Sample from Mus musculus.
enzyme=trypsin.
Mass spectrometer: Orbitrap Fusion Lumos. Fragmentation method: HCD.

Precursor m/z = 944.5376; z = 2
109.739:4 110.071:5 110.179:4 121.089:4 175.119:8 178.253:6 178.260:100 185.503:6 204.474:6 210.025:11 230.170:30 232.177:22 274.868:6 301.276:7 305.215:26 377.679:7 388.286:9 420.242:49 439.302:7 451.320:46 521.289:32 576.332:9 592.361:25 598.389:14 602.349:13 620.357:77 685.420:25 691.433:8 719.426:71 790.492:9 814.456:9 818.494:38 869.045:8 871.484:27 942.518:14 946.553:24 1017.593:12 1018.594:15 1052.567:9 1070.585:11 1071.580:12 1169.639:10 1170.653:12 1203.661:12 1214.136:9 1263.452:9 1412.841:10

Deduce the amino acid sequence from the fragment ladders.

Precursor m/z = 944.5376, charge = 2+, neutral mass = 1887.061 Da.

y series, read from the C-terminus, starting from water plus a proton (19.018):
y1 451.320: +432.302 = K(+304.21)
y2 598.389: +147.069 = F
y3 685.420: +87.031 = S
y4 814.456: +129.036 = E
y5 871.484: +57.028 = G
y6 942.518: +71.034 = A
y7 1070.585: +128.067 = Q
y8 1169.639: +99.054 = V
MH+ - last y ion: 718.43 = residues not identified by this step

Here is the b series, read from the N-terminus and starting from a proton (1.007):
b1 420.242: +419.235 = D with the terminal +304.21
b2 521.289: +101.047 = T
b3 620.357: +99.068 = V
b4 719.426: +99.069 = V
b5 818.494: +99.068 = V
b6 946.553: +128.059 = Q
b7 1017.593: +71.040 = A
b 1203.661: +186.068 = possibly W, or A + D, or E + G (order not shown)
Remaining mass between the last b ion and MH+ - H2O: 666.40 = residues not identified by this step

Matched peptide: (+304.21)-DTVVVQAGESFK(+304.21). Calculated mass: 1887.060 Da.

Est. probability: 99%
Fragment assignments:
305.215 → cleaved tag
420.242 → b1+
451.320 → y1+
521.289 → b2+
592.361 → a3+
598.389 → y2+
602.349 → b3-H2O+
620.357 → b3+
685.420 → y3+
691.433 → a4+
719.426 → b4+
814.456 → y4+
818.494 → b5+
871.484 → y5+
942.518 → y6+
946.553 → b6+
1017.593 → b7+
1018.594 → b7+ iso1
1052.567 → y7-H2O+
1070.585 → y7+
1071.580 → y7+ iso1
1169.639 → y8+
1203.661 → b9+